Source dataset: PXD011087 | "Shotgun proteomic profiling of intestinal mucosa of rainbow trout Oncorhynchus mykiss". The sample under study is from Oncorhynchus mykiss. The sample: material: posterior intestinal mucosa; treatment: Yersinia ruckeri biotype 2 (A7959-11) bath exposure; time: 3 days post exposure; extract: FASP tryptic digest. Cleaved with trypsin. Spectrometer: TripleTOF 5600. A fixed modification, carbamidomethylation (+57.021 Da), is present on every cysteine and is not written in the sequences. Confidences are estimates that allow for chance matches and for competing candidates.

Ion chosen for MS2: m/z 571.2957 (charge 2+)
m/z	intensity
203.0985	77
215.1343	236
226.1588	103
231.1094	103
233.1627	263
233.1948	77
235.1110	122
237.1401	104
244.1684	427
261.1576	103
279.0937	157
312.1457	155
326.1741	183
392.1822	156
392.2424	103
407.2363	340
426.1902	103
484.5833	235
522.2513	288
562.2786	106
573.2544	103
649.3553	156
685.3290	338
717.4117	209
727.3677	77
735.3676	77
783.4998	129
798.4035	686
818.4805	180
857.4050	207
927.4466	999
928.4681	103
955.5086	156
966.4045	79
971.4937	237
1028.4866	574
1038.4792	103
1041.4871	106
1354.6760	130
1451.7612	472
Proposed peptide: LTELYDYPK
ID confidence: very strong
Modifications: none; Formula: C54H80N10O17; Intensity explained: 49%; Cleavages seen: 7 of 8
Labelled peaks: y2 (244.1684), b3-H2O (326.1741), LYD internal (392.1822), y3 (407.2363), y4 (522.2513), precursor-H2O++ (562.2786), y5 (685.3290), b6 (735.3676), y6 (798.4035), y7 (927.4466), y8 (1028.4866)